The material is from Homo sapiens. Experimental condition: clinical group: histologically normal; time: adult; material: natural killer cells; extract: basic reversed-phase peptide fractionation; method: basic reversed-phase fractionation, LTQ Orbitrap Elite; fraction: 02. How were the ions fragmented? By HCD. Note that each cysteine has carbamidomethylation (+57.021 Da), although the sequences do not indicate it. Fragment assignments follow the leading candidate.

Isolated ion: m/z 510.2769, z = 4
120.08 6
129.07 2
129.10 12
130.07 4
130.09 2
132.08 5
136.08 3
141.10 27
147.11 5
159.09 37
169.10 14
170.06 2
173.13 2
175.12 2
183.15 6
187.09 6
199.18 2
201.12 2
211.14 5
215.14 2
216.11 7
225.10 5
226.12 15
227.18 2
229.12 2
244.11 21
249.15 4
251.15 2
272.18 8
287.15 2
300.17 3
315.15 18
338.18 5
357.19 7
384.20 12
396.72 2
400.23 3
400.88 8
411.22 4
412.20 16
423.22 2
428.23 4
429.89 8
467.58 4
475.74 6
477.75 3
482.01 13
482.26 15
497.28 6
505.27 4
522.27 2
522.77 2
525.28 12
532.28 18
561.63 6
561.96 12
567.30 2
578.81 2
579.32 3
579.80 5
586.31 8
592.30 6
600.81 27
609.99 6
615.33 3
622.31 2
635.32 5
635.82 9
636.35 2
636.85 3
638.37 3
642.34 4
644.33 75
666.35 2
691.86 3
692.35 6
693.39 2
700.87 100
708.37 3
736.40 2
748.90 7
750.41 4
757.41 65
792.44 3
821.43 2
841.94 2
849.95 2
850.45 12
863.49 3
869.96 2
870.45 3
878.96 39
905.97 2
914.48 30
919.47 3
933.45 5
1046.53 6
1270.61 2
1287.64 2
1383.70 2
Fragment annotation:
- internal AG, 129.07
- imm. Y, 136.08
- internal PA-CO, 141.10
- imm. W, 159.09
- internal PA, 169.10
- internal LS-CO, 173.13
- a_2+, 183.15
- internal IL-CO, 199.18
- internal LS, 201.12
- b_2+, 211.14
- internal GW-CO, 216.11
- internal SH, 225.10
- internal PAG, 226.12
- internal IL, 227.18
- internal GW, 244.11
- internal HL, 251.15
- internal WI-CO, 272.18
- internal WI, 300.17
- internal AGW, 315.15
- internal LSH, 338.18
- internal GWI, 357.19
- y_9+++, 400.88
- y_6++, 411.22
- internal PAGW, 412.20
- internal AGWI, 428.23
- y_10+++, 429.89
- y_11+++, 467.58
- y_7++, 475.74
- y_16++++, 482.01
- y_16++++ isotope, 482.26
- a_5+, 497.28
- y_12+++, 505.27
- b_5+, 525.28
- y_8++, 532.28
- y_13+++, 567.30
- y_14+++, 586.31
- y_9-NH3++, 592.30
- y_9++, 600.81
- y_15+++, 609.99
- y_10-H2O++, 635.32
- y_10-NH3++, 635.82
- b_6+, 638.37
- y_16+++, 642.34
- y_10++, 644.33
- y_11-H2O++, 691.86
- y_11-NH3++, 692.35
- y_11++, 700.87
- y_12-NH3++, 748.90
- y_12++, 757.41
- y_6+, 821.43
- y_13-NH3++, 841.94
- y_13++, 850.45
- y_14-H2O++, 869.96
- y_14-NH3++, 870.45
- y_14++, 878.96
- y_15-NH3++, 905.97
- y_15++, 914.48
- y_7-NH3+, 933.45
- y_8-NH3+, 1046.53
- y_10-NH3+, 1270.61
- y_10+, 1287.64
- y_11-NH3+, 1383.70
Proposed peptides:
* LPAGWILSHLETYRRPE - 99%
Formula: C94H144N26O25; Mass error: -0.5 ppm; Cleavages seen: 11 of 16; From protein: Cytochrome c oxidase subunit 8A, mitochondrial (COX8A, P10176); Organism: Homo sapiens; Precursor neutral mass: 2037.078 Da